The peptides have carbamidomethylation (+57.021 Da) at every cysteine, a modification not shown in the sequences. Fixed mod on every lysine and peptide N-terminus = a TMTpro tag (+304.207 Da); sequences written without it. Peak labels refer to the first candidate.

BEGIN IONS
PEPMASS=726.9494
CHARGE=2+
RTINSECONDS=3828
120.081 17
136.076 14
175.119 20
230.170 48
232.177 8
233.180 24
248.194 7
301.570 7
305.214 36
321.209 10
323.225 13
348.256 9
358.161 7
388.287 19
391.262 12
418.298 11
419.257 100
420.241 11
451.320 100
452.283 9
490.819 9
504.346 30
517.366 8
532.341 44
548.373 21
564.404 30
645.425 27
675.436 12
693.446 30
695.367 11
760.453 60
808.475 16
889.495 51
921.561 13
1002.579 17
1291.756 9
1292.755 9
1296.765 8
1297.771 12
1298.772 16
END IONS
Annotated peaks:
  451.32 y1
  564.40 y2
  693.45 y3
  808.48 y4
  921.56 y5
  419.26 b1
  532.34 b2
  645.43 b3
  760.45 b4
  889.50 b5
  1002.58 b6
  675.44 y3-H2O
  391.26 a1
  504.35 a2
  358.16 int(LDE)
  305.21 tag ion
Proposed peptide: NILDEIK (prob. 99%)
PTMs: only the fixed ones; Chemical formula: C53[13C]14H115N11[15N]4O19; Bonds covered: 6 of 6; Protein: Ras-related and estrogen-regulated growth inhibitor (Rerg, A6IMK1); Observed mass: 1451.884 Da; Order not shown by the fragments: none

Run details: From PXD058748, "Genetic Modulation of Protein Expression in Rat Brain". Sample species: Rattus norvegicus. The protein sample was treated with trypsin for digestion. Fragmentation was carried out by HCD, with Orbitrap Fusion as the instrument.